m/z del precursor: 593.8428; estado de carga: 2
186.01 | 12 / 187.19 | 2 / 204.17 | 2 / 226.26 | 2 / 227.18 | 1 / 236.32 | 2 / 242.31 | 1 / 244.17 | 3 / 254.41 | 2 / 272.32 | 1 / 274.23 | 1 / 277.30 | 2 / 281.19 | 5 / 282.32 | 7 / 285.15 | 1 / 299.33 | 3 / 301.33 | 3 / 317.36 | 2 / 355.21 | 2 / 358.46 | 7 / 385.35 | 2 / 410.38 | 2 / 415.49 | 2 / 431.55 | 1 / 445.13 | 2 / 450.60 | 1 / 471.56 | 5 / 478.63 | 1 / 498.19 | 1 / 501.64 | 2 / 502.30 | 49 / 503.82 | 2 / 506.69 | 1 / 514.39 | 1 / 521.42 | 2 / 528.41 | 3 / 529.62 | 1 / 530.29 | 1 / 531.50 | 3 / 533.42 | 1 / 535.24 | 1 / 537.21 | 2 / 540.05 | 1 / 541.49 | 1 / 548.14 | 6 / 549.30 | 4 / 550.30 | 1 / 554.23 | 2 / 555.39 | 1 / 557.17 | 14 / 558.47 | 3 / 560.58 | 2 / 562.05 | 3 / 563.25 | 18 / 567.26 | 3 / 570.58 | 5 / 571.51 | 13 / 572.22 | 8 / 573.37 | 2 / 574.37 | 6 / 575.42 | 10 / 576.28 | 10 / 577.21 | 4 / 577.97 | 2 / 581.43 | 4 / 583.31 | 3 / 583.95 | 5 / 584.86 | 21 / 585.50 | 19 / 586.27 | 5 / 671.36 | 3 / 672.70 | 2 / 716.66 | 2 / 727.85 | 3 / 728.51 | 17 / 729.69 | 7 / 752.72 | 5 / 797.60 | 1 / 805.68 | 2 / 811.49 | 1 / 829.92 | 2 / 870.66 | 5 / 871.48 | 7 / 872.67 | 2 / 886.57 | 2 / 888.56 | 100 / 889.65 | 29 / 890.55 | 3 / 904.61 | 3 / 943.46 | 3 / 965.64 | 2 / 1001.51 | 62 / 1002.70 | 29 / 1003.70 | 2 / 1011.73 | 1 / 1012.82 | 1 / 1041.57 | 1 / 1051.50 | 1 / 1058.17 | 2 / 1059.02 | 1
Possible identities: {"[+57.0215]-KLC[+57.0215]GTVLGGPK": "85%"}
Molecular formula: C51H91N15O15S
Matched intensity: 53%
Bond coverage: 9 of 10
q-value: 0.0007
Protein: Cathepsin B (Ctsb, P10605)
Residues: 57-67
Species: Mus musculus
Peak assignments: y9 888.56, y10 1001.51, y9 iso1 889.65, y10 iso1 1002.70, precursor-H2O^2 584.86, y8 728.51, b1 186.01, y9-NH3 871.48, y4 358.46, b2-NH3 282.32, y8 iso1 729.69, b2-H2O 281.19, y5 471.56, y6 570.58, y9-H2O 870.66, y2 244.17, b9 943.46, y7 671.36, b2 299.33, y3 301.33, y9-NH3 iso1 872.67

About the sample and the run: The origin of the sample is Mus musculus. Conditions of this sample: run type: fraction series; material: bone marrow-derived macrophage conditioned medium; medium: serum-free medium; time: 24 hours culture; extract: SDS-PAGE gel slices, in-gel trypsin digest. Digestion protease: trypsin. The mass spectrometer used for acquisition was LTQ Orbitrap. The fragment scans are low resolution (about ±0.5 m/z).